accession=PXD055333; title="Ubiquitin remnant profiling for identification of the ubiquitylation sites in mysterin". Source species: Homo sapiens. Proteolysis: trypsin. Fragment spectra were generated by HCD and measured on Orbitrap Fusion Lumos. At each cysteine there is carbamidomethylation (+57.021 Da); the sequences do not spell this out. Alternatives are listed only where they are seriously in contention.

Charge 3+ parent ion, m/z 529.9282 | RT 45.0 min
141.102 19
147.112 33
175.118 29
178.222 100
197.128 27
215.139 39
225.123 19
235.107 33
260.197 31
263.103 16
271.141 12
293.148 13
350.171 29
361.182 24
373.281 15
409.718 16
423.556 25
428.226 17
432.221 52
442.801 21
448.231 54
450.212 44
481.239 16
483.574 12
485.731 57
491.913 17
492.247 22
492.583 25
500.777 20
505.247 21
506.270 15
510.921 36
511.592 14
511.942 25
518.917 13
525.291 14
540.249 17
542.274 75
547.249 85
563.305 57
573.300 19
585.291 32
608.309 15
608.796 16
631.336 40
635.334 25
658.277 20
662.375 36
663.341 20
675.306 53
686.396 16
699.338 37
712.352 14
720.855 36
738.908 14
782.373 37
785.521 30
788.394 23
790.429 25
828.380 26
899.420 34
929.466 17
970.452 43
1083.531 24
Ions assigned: 175.12 = y1+ +R; 448.23 = y3+ +CL; 585.29 = y4+ +H; 293.15 = y4++; 699.34 = y5+ +N; 350.17 = y5++; 828.38 = y6+ +E; 899.42 = y7+ +A; 450.21 = y7++; 970.45 = y8+ +A; 485.73 = y8++; 1083.53 = y9+ +L; 542.27 = y9++; 663.34 = y10++ +K(+114.04); 720.86 = y11++ +D; 263.10 = b2+ +FD; 505.25 = b3+ +K(+114.04); 712.35 = y11-NH3++; 235.11 = a2+
Ranking: {"FDK(+114.04)LAAENHCLR": "firm, 99%"}
Elemental formula: C67H106N22O21S; Precursor error: +0.3 ppm; Explained intensity: 34%; Backbone bonds with an ion: 10 of 11